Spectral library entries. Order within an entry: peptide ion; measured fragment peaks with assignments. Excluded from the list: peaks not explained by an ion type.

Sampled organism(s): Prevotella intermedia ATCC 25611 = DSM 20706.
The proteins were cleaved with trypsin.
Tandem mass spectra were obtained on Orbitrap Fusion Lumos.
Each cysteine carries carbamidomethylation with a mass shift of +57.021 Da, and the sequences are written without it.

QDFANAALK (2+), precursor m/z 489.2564
84.04(78) "imm. Q-NH3" / 84.08(589) "imm. K-NH3" / 86.10(410) "imm. L/I"
101.07(92) "a(1)" / 101.11(82) "imm. K" / 120.08(435) "imm. F"
129.10(999) "y(1)-H2O" / 130.09(172) "y(1)-NH3" / 147.11(287) "y(1)"
226.08(49) "b(2)-H2O" / 244.09(45) "b(2)" / 257.12(44) "internal ANA"
260.20(178) "y(2)" / 331.23(42) "y(3)" / 480.25(101) "precursor-H2O++"
516.31(94) "y(5)" / 558.23(45) "b(5)-H2O" / 587.35(105) "y(6)"
629.27(50) "b(6)-H2O" / 700.30(64) "b(7)-H2O"
Match confidence: firm

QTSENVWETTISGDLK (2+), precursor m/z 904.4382
129.10(145) "y(1)-H2O" / 130.09(84) "y(1)-NH3" / 147.11(193) "y(1)"
159.09(68) "imm. W" / 199.07(173) "internal SE-H2O" / 201.12(70) "internal IS"
202.12(128) "a(2)" / 212.10(120) "b(2)-H2O" / 217.08(114) "internal SE"
230.11(184) "b(2)" / 244.09(71) "internal EN" / 260.09(100) "internal SGD"
260.20(350) "y(2)" / 286.16(61) "internal VW" / 300.12(69) "b(3)-NH3"
313.11(79) "internal SEN-H2O" / 316.13(67) "internal WE" / 331.12(210) "internal SEN"
373.17(89) "internal ISGD" / 428.18(71) "b(4)-H2O" / 429.16(68) "b(4)-NH3"
430.19(73) "internal SENV" / 432.25(143) "y(4)" / 519.28(510) "y(5)"
542.22(140) "b(5)-H2O" / 543.21(151) "b(5)-NH3" / 632.36(145) "y(6)"
641.29(158) "b(6)-H2O" / 642.28(362) "b(6)-NH3" / 733.41(217) "y(7)"
828.36(96) "b(7)-NH3" / 834.46(386) "y(8)" / 895.44(221) "precursor-H2O++"
895.94(264) "precursor-H2O++ isotope" / 945.49(77) "y(9)-H2O" / 963.50(423) "y(9)"
1131.56(73) "y(10)-H2O" / 1149.58(999) "y(10)" / 1248.64(101) "y(11)"
1249.65(113) "y(11) isotope" / 1362.68(94) "y(12)" / 1578.78(101) "y(14)"
Match confidence: firm

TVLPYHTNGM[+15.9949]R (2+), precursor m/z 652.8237
110.07(207) "imm. H" / 136.08(135) "imm. Y" / 173.13(709) "a(2)"
175.12(221) "y(1)" / 201.12(999) "b(2)" / 233.13(212) "internal PY-CO"
261.12(65) "internal PY" / 314.21(66) "b(3)" / 334.17(111) "y(6)-CH4SO++"
366.17(191) "y(6)++" / 398.18(66) "internal PYH" / 438.69(56) "y(7)-H2O++"
464.23(334) "y(8)-CH4SO++" / 487.22(85) "y(8)-H2O++" / 493.22(61) "y(4)"
496.22(446) "y(8)++" / 520.77(99) "y(9)-CH4SO++" / 521.27(114) "y(9)-CH4SO++ isotope"
530.27(180) "y(5)-CH4SO" / 552.77(179) "y(9)++" / 594.27(129) "y(5)"
620.83(73) "precursor-CH4SO++" / 621.33(88) "precursor-CH4SO++ isotope" / 667.33(191) "y(6)-CH4SO"
731.33(203) "y(6)" / 830.39(170) "y(7)-CH4SO" / 894.39(107) "y(7)"
927.44(873) "y(8)-CH4SO" / 991.44(410) "y(8)" / 1040.52(140) "y(9)-CH4SO"
1104.52(65) "y(9)"
Match confidence: firm

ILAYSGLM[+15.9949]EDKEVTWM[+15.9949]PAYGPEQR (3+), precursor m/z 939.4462
136.08(284) "imm. Y" / 141.10(52) "internal PA-CO" / 159.09(187) "imm. W"
169.10(44) "internal PA" / 171.11(35) "internal GL" / 175.12(116) "y(1)"
199.18(298) "a(2)" / 201.12(33) "internal VT" / 207.11(48) "internal AY-CO"
227.18(303) "b(2)" / 229.12(45) "internal EV" / 235.11(37) "internal AY"
240.13(34) "internal KE-H2O" / 258.14(51) "internal KE" / 277.08(33) "internal M[+15.9949]E"
298.21(171) "b(3)" / 303.18(107) "y(2)" / 355.16(33) "internal PEQ"
459.23(46) "y(8)++" / 461.28(38) "b(4)" / 529.27(72) "y(4)"
569.27(43) "y(5)-NH3" / 586.29(213) "y(5)" / 749.36(204) "y(6)"
820.39(70) "y(7)" / 900.42(61) "y(8)-NH3" / 917.45(999) "y(8)"
1000.49(148) "y(9)-CH4SO" / 1064.48(99) "y(9)" / 1186.56(107) "y(10)-CH4SO"
1250.57(47) "y(10)" / 1287.61(102) "y(11)-CH4SO" / 1351.60(39) "y(11)"
1386.68(62) "y(12)-CH4SO"
Match confidence: firm

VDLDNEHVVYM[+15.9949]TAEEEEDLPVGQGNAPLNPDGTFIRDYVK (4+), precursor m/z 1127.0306
129.10(219) "y(1)-H2O" / 130.09(162) "y(1)-NH3" / 136.08(273) "imm. Y"
147.11(191) "y(1)" / 169.13(309) "internal PV-CO" / 173.09(116) "internal TA"
183.15(122) "internal LP-CO" / 186.09(111) "internal GQ" / 197.13(155) "internal PV"
211.14(209) "internal LP" / 215.10(109) "b(2)" / 241.08(358) "internal EE-H2O"
259.09(187) "internal EE" / 311.11(114) "internal YM[+15.9949]" / 325.19(131) "internal PLN"
382.21(167) "internal PVGQ" / 409.24(142) "y(3)" / 553.27(176) "internal PVGQGN"
655.84(245) "y(11)++" / 680.37(213) "y(5)" / 793.45(113) "y(6)"
795.37(218) "a(7)" / 817.93(244) "y(14)++" / 823.36(582) "b(7)"
853.44(123) "y(15)++" / 894.43(157) "a(8)" / 922.43(999) "b(8)"
938.98(131) "y(17)++" / 1021.50(832) "b(9)" / 1031.52(345) "y(19)++"
1081.05(123) "y(20)++" / 1098.59(953) "y(9)" / 1121.07(150) "y(21)-NH3++"
1129.58(902) "y(21)++" / 1184.56(323) "b(10)" / 1186.12(205) "y(22)++"
1293.66(126) "y(11)-NH3" / 1310.67(899) "y(11)" / 1331.59(188) "b(11)"
1424.71(237) "y(12)" / 1503.67(166) "b(13)" / 1632.72(174) "b(14)"
1634.85(795) "y(14)"
Match confidence: firm